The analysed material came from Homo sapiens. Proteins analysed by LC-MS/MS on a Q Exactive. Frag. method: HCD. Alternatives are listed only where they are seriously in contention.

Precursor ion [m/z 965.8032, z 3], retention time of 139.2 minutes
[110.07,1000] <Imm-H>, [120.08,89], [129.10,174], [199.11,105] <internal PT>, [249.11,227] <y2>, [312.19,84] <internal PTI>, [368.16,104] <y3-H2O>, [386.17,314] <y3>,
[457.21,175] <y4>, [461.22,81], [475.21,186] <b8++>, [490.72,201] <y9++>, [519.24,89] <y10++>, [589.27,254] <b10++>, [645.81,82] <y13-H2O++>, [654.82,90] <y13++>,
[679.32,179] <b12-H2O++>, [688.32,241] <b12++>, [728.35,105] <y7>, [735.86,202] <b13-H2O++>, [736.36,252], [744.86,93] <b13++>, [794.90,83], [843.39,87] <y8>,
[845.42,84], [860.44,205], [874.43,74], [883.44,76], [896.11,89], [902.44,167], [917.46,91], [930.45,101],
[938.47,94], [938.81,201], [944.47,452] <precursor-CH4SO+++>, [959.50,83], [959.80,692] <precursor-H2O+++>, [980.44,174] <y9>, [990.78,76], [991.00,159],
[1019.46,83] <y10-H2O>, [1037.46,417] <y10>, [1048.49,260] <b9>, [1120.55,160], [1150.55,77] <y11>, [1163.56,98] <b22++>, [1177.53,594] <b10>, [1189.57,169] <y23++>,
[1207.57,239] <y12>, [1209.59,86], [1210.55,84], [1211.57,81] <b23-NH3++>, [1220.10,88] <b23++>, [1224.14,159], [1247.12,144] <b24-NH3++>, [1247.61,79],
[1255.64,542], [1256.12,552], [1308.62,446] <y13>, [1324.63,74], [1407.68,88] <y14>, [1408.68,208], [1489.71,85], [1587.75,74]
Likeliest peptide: VM(ox)DRPGNYVEPTIVTGLGHDASIAHTE, very high, 99%
PTMs: oxidation on M2 | Elemental formula: C124H195N35O43S | Calculated monoisotopic mass: 2894.3869 Da | Intensity explained: 65% | Protein: Alpha-aminoadipic semialdehyde dehydrogenase (ALDH7A1, P49419) | Measured neutral mass: 2894.388 Da